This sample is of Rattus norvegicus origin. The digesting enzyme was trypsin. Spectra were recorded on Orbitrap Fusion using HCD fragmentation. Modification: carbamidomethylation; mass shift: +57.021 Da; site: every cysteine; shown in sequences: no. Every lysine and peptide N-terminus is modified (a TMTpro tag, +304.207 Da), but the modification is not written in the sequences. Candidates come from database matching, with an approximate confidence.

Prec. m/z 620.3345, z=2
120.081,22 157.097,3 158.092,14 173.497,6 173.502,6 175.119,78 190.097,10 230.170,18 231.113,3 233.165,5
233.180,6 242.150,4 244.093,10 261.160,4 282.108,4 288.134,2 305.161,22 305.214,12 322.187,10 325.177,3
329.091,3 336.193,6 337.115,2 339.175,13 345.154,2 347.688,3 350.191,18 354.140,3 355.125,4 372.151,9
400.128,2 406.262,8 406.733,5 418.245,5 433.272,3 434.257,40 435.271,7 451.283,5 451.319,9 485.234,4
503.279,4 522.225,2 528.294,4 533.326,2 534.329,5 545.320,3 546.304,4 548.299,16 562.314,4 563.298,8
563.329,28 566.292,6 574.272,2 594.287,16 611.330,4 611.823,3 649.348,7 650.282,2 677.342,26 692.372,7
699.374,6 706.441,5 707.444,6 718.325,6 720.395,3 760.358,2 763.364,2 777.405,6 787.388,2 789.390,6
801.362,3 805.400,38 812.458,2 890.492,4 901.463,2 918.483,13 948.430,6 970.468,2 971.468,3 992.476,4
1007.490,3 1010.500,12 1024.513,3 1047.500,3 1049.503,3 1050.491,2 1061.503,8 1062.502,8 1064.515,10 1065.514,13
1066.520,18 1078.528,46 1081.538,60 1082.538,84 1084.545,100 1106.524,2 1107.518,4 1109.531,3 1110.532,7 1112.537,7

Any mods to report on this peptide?
No, none to report.

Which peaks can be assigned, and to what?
{"175.12": "y1 +R", "322.19": "y2 +F", "435.27": "y3 +L", "563.33": "y4 +Q", "692.37": "y5 +E", "434.26": "b1 +E", "548.30": "b2 +N", "677.34": "b3 +E", "805.40": "b4 +Q", "918.48": "b5 +L", "158.09": "y1-NH3", "305.16": "y2-NH3", "418.25": "y3-NH3", "545.32": "y4-H2O", "546.30": "y4-NH3", "789.39": "y6-NH3", "787.39": "b4-H2O", "901.46": "b5-NH3", "406.26": "a1", "649.35": "a3", "777.41": "a4", "890.49": "a5", "611.33": "precursor-H2O(2+)", "611.82": "precursor-NH3(2+)", "354.14": "internal NEQ-H2O", "372.15": "internal NEQ", "485.23": "internal NEQL", "120.08": "imm(F)", "305.21": "whole tag"}

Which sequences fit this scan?
1. ENEQLFR (99%)

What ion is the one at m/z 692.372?
m/z 692.372 corresponds to y5, i.e. the last 5 residues (EQLFR), charge 1+.

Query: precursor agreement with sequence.
The m/z should be 620.3363 in theory, so the error is -2.9 ppm.

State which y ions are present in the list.
y1, y2, y3, y4 and y5.

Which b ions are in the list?
b1, b2, b3, b4 and b5.